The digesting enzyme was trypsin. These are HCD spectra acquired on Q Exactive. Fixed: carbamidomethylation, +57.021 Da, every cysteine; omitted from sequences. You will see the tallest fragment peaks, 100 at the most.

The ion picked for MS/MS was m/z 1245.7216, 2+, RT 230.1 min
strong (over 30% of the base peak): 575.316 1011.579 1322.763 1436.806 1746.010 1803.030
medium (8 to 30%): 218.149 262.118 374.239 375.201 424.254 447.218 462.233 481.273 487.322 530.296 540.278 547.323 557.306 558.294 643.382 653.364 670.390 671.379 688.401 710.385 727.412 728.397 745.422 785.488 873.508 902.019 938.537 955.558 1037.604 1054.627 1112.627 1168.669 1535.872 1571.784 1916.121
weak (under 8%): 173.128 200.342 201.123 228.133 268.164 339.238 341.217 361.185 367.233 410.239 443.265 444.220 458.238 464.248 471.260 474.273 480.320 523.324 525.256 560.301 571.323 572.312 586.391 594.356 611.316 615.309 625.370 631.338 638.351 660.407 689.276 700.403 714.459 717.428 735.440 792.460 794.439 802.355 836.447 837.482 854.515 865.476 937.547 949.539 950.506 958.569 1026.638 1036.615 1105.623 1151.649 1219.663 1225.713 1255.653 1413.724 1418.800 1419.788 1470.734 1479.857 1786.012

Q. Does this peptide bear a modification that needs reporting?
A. No modifications to list.

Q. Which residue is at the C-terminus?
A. Residue: lysine (K).

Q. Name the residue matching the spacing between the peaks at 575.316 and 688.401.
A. A gap of 113.085 fits leucine or isoleucine (L/I), residue mass 113.084.

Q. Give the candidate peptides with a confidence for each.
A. TVFNLLGPLVNPLTPEAQVLGVAK (very strong, 99%)

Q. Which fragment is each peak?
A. 1322.763 -> y13; 1436.806 -> y14; 1011.579 -> y10; 1803.030 -> y18; 1746.010 -> y17; 575.316 -> b5; 728.397 -> b7-NH3; 1112.627 -> y11; 557.306 -> b5-H2O; 670.390 -> b6-H2O; 671.379 -> b6-NH3; 688.401 -> b6; 1916.121 -> y19; 1535.872 -> y15; 374.239 -> y4; 558.294 -> b5-NH3; 1054.627 -> b10; 873.508 -> y17++; 745.422 -> b7; 462.233 -> b4; 727.412 -> b7-H2O; 487.322 -> y5; 902.019 -> y18++; 262.118 -> internal FN; 375.201 -> internal FNL; 1037.604 -> b10-NH3; 955.558 -> b9; 547.323 -> a5; 424.254 -> internal PLVN; 1168.669 -> b11; 785.488 -> y8; 938.537 -> b9-NH3; 218.149 -> y2; 201.123 -> b2; 586.391 -> y6; 1151.649 -> b11-NH3; 937.547 -> b9-H2O; 1036.615 -> b10-H2O; 367.233 -> internal GPLV; 1419.788 -> y14-NH3; 341.217 -> internal NLL; 660.407 -> a6; 474.273 -> internal VFNL; 1225.713 -> y12; 361.185 -> internal VFN; 444.220 -> b4-H2O; 268.164 -> internal LGP; 717.428 -> a7; 228.133 -> internal NL; 173.128 -> a2; 1786.012 -> y18-NH3; 958.569 -> y19++; 1418.800 -> y14-H2O; 638.351 -> internal PEAQVL; 1026.638 -> a10; 1479.857 -> b14

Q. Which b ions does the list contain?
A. b2, b4, b5, b6, b7, b9, b10, b11 and b14.

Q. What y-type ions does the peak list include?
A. y2, y4, y5, y6, y8, y10, y11, y12, y13, y14, y15, y17, y18 and y19.